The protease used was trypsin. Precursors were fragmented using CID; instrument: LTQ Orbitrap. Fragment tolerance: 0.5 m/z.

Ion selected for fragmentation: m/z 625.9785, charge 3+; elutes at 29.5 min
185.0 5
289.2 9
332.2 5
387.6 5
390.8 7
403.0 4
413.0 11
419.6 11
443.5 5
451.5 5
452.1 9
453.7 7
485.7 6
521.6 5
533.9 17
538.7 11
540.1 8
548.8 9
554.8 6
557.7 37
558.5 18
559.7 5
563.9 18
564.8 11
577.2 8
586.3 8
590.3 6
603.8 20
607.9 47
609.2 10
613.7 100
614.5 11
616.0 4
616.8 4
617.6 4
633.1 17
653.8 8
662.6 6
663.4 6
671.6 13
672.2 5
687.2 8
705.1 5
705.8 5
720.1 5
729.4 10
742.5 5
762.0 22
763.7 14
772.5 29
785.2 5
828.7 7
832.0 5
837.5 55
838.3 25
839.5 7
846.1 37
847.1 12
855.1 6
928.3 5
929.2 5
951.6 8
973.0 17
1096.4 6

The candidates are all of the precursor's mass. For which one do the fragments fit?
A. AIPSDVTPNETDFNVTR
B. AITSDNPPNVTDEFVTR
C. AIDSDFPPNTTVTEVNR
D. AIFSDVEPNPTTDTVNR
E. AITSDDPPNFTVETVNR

D, which is AIFSDVEPNPTTDTVNR.

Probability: 0.99
Fragment matches: 705.1 is y6; 452.1 is y8²⁺; 557.7 is y10²⁺; 671.6 is y12²⁺; 729.4 is y13²⁺; 772.5 is y14²⁺; 846.1 is y15²⁺; 185.0 is b2; 533.9 is b5; 633.1 is b6; 762.0 is b7; 687.2 is y6-H2O; 763.7 is y14-H2O²⁺; 577.2 is b11-H2O²⁺; 785.2 is b15-H2O²⁺; 613.7 is y11-NH3²⁺ or y11-H2O²⁺